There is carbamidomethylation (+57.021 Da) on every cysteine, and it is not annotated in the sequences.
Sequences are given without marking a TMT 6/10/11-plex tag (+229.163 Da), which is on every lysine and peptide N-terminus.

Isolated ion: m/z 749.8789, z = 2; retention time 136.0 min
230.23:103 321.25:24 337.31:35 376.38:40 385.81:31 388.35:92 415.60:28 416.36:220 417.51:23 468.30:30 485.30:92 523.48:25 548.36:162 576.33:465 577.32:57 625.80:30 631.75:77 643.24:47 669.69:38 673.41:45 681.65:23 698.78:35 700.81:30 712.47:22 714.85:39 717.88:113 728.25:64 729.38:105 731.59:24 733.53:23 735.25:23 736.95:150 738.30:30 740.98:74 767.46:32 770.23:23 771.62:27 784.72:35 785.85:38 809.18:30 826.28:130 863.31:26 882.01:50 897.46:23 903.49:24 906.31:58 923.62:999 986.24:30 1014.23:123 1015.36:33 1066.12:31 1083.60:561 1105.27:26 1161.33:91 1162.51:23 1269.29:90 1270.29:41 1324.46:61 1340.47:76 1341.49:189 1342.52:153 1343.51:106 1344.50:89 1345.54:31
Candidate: WCPPPFFYR
Probability: 0.99
PTMs: only the fixed ones
Chemical formula: C72[13C]4H100N15[15N]O14S
Bonds covered: 6 of 8
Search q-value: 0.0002
Stretches of unproven order: P5-F6, Y8-R9
Fragment matches: 485.30 is y3, 729.38 is y5, 826.28 is y6, 923.62 is y7, 1083.60 is y8, 416.36 is b1, 576.33 is b2, 673.41 is b3, 770.23 is b4, 1014.23 is b6, 1161.33 is b7, 321.25 is y2-NH3, 468.30 is y3-NH3, 712.47 is y5-NH3, 388.35 is a1, 548.36 is a2, 740.98 is prec-H2O²⁺, 417.51 is b1 M+1, 577.32 is b2 M+1, 1015.36 is b6 M+1, 1162.51 is b7 M+1

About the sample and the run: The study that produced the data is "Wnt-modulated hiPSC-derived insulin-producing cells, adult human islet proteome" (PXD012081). Sample source (organism): Homo sapiens. Digestion enzyme: trypsin. These are CID spectra acquired on Orbitrap Fusion. Low-resolution MS/MS; allow 0.5 m/z on fragment masses.